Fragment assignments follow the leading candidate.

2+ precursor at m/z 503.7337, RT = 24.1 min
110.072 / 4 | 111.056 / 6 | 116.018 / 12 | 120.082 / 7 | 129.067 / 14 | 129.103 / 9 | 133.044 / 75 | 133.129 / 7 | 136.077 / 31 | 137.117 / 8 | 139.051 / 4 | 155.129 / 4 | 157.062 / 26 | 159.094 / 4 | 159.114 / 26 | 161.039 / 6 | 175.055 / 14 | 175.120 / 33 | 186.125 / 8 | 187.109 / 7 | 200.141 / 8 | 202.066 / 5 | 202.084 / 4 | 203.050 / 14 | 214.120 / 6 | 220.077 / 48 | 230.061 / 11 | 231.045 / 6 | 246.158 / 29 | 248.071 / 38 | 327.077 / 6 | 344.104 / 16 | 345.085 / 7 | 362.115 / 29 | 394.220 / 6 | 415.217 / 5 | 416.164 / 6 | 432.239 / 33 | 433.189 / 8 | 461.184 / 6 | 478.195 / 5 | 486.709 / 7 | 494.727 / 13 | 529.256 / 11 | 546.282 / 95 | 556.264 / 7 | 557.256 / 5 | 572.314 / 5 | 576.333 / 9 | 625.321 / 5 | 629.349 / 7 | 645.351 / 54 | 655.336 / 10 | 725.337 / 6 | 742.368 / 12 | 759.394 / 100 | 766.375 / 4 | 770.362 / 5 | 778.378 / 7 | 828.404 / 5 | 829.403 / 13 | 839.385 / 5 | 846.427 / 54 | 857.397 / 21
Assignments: 175.120 [y1], 246.158 [y2], 432.239 [y3], 546.282 [y4], 645.351 [y5], 759.394 [y6], 846.427 [y7], 248.071 [b2], 362.115 [b3], 461.184 [b4], 529.256 [y4-NH3], 742.368 [y6-NH3], 829.403 [y7-NH3], 230.061 [b2-H2O], 344.104 [b3-H2O], 345.085 [b3-NH3], 133.044 [a1], 220.077 [a2], 433.189 [a4], 494.727 [prec-H2O 2+], 186.125 [int. NV-CO], 202.084 [int. SN], 214.120 [int. NV], 159.094 [immonium W]
Peptide matches:
1. C(+57.02)SNVNWAR (99%)
Mods: carbamidomethylation on C1 | Precursor error: +7.7 ppm | Intensity explained: 67% | Backbone bonds with an ion: 7 of 7 | Source protein: Zinc finger Ran-binding domain-containing protein 2 (ZRANB2, O95218) | Protein positions: 74-81 | Taxon: Homo sapiens | Observed mass: 1005.453 Da | Order not shown by the fragments: none

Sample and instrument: Source organism: Homo sapiens. Fragmentation: HCD.